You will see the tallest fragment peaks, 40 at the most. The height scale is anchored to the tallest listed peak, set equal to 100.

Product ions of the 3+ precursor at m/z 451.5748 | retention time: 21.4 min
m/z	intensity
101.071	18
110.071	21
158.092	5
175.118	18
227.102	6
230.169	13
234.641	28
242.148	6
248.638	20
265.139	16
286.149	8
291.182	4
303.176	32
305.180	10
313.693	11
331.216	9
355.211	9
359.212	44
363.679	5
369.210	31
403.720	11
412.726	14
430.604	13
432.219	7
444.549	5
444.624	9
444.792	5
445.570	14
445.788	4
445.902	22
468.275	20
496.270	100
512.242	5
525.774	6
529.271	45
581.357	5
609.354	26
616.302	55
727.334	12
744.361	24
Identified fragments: y1 +R 175.118, y2 +Q 303.176, y3 +E 432.219, y4 +P 529.271, y4^2 265.139, y5 +S 616.302, y6 +Q 744.361, b1 +[+229.1629]-E 359.212, b2 +H 496.270, b2^2 248.638, b3 +L 609.354, b3^2 305.180, b4^2 +Q 369.210, b5^2 +S 412.726, b7^2 +PE 525.774, y1-17 158.092, y2-17 286.149, y4-17 512.242, y6-17 727.334, y6-18^2 363.679, b5-18^2 403.720, a1 331.216, a2 468.275, a3 581.357, p-18^3 445.570, p-17^3 445.902, internal PE 227.102, internal LQ 242.148, imm Q 101.071, imm H 110.071, cleaved tag 230.169
Candidates:
1. [+229.1629]-EHLQSPEQR, 90%
Mods: a TMT 6/10/11-plex tag on the N-terminus
Elemental formula: C54[13C]4H94N17[15N]O19
Monoisotopic mass: 1351.7047 Da
Matched intensity: 88%
Residues the ladder does not order: none

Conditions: For digestion, trypsin was used. Which fragmentation method? HCD.